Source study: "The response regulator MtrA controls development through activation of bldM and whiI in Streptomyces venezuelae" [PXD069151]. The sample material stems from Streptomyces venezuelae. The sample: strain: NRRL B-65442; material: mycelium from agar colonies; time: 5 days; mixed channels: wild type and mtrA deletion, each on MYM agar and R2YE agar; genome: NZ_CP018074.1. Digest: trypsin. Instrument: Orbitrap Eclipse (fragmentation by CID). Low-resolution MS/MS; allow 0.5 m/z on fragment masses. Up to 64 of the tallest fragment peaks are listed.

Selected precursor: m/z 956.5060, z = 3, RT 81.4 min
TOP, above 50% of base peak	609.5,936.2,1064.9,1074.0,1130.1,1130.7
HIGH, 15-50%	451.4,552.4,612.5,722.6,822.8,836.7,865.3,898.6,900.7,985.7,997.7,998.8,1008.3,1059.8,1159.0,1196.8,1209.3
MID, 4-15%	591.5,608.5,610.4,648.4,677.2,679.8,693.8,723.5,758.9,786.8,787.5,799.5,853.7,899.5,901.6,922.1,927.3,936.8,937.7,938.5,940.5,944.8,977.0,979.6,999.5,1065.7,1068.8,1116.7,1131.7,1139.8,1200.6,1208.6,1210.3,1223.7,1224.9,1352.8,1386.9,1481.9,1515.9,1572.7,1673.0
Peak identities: [(451.4, "y1 +K(tmtpro)"), (552.4, "y2 +T"), (609.5, "y3 +G"), (722.6, "y4 +L"), (853.7, "y5 +M"), (940.5, "y6 +S"), (997.7, "y7 +G"), (1068.8, "y8 +A"), (1139.8, "y9 +A"), (1196.8, "y10 +G"), (648.4, "y11^2 +V"), (1352.8, "y12 +G"), (677.2, "y12^2"), (1481.9, "y13 +E"), (822.8, "y14^2 +Y"), (985.7, "y17^2 +PLD"), (799.5, "b4"), (898.6, "b5 +V"), (1223.7, "b8 +PLD"), (612.5, "b8^2"), (1386.9, "b9 +Y"), (1515.9, "b10 +E"), (836.7, "b12^2 +GV"), (865.3, "b13^2 +G"), (900.7, "b14^2 +A"), (936.2, "b15^2 +A"), (1008.3, "b17^2 +GS"), (1074.0, "b18^2 +M"), (1130.1, "b19^2 +L"), (1159.0, "b20^2 +G"), (1209.3, "b21^2 +T"), (591.5, "y3-H2O"), (979.6, "y7-H2O"), (1064.9, "b18-H2O^2"), (610.4, "y3 13C"), (723.5, "y4 13C"), (899.5, "b5 13C"), (998.8, "y7 13C"), (1224.9, "b8 13C")]
Assignment: (tmtpro)-EHLDVPLDYEGVGAAGSMLGTK(tmtpro)
Match confidence: very high
Modified residues: a TMTpro tag on the N-terminus and a TMTpro tag on K22 | Calculated mass: 2866.5032 Da | Precursor error: -2.4 ppm | Intensity explained: 79% | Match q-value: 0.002 | Precursor neutral mass: 2866.496 Da | Residues the ladder does not order: E1-D4, P6-D8